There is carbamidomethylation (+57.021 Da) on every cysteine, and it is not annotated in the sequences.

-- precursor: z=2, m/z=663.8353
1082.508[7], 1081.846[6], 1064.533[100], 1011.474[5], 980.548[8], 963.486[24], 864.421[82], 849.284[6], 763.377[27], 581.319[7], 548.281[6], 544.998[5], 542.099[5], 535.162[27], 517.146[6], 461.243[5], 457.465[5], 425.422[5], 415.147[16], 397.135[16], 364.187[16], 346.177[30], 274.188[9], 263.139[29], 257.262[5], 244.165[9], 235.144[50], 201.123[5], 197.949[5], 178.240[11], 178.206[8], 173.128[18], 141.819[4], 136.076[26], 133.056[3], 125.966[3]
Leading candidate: YVTVTNTSGTQR
Match confidence: almost certain, 99%
Close rivals: none
Modifications: none | Chemical formula: C55H91N17O21 | Calculated monoisotopic mass: 1325.6575 Da | Share of listed intensity explained: 70% | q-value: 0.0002 | Source protein: Uncharacterized protein LOC113494126 isoform X1 (LOC113494126, A0A7E5VIJ3) | Taxon: Trichoplusia ni | Neutral mass: 1325.656 Da | Order taken from the database: Y1-V2, N6-T7, G9-R12
Fragment annotation:
mz,ion
461.24,y4
548.28,y5 +S
763.38,y7 +NT
864.42,y8 +T
963.49,y9 +V
1064.53,y10 +T
263.14,b2 +YV
364.19,b3 +T
346.18,b3-H2O
235.14,a2
173.13,int(VT-CO)
201.12,int(VT)
136.08,immonium Y

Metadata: The study's record names Spodoptera frugiperda and Trichoplusia ni. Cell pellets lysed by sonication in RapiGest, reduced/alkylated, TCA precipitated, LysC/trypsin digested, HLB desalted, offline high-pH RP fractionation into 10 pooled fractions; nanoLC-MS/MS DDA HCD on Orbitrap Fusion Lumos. Experimental condition: strain: High Five; material: cells; extract: tryptic peptides, high pH reversed-phase prefractionated; method: MaxQuant Andromeda peak list, HCD FTMS. Protease: trypsin. The peak lists were processed by MaxQuant, which moves fragments of known charge to their 1+ m/z.